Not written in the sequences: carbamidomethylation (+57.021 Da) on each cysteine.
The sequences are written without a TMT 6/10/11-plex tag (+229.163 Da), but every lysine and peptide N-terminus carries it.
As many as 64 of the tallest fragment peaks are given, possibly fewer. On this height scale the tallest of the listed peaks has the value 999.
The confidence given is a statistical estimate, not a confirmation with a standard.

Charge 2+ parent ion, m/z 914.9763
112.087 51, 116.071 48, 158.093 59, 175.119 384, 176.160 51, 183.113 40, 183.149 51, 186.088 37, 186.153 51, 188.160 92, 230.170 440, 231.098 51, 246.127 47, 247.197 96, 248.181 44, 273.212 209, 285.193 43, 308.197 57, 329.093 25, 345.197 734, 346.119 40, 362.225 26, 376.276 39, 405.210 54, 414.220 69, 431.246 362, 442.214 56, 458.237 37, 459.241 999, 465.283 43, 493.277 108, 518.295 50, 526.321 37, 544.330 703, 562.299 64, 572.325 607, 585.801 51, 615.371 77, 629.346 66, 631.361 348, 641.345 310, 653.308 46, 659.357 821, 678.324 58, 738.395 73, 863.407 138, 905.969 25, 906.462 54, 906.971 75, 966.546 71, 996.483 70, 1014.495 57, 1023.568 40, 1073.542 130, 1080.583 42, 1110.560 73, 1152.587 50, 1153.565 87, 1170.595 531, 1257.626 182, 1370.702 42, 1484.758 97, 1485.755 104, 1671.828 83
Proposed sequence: DNLSPPLGQCLTER
Chance of being right: 99%
Competing matches: n/a
Precursor error: +1.6 ppm | Matched intensity: 84% | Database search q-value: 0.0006 | Protein: Prothrombin (F2, P19221) | Species: Mus musculus | Observed mass: 1827.938 Da | Stretches of unproven order: P6-L7, T12-E13
Peaks accounted for: y1 at 175.119; y3 at 405.210; y4 at 518.295; y5 at 678.324; y7 at 863.407; y9 at 1073.542; y10 at 1170.595; y10++ at 585.801; y11 at 1257.626; y12 at 1370.702; y13 at 1484.758; b1 at 345.197; b2 at 459.241; b3 at 572.325; b4 at 659.357; b7 at 966.546; b8 at 1023.568; y1-NH3 at 158.093; y10-H2O at 1152.587; y10-NH3 at 1153.565; b2-NH3 at 442.214; b4-H2O at 641.345; b5-H2O at 738.395; a2 at 431.246; a3 at 544.330; a4 at 631.361; precursor-H2O++ at 905.969; precursor-NH3++ at 906.462; internal GQ at 186.088; internal TE at 231.098; internal PPL at 308.197; internal GQC at 346.119; internal PPLGQ at 493.277; internal PPLGQC at 653.308; imm. R-NH3 at 112.087; intact tag at 230.170; precursor-NH3++ isotope at 906.971; y13 isotope at 1485.755

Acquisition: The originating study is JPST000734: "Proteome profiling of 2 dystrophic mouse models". The sample material stems from Mus musculus. Conditions of this sample: strain: C57BL/6 background; material: tibialis anterior muscle; health: mixed: healthy and Duchenne muscular dystrophy models; time: 80 weeks of age; multiplexed genotypes: wild type, mdx, mdx52 (3 mice each); fraction: IEF fraction 34. Digestion: trypsin. Fragmentation was carried out by HCD, with Q Exactive as the instrument.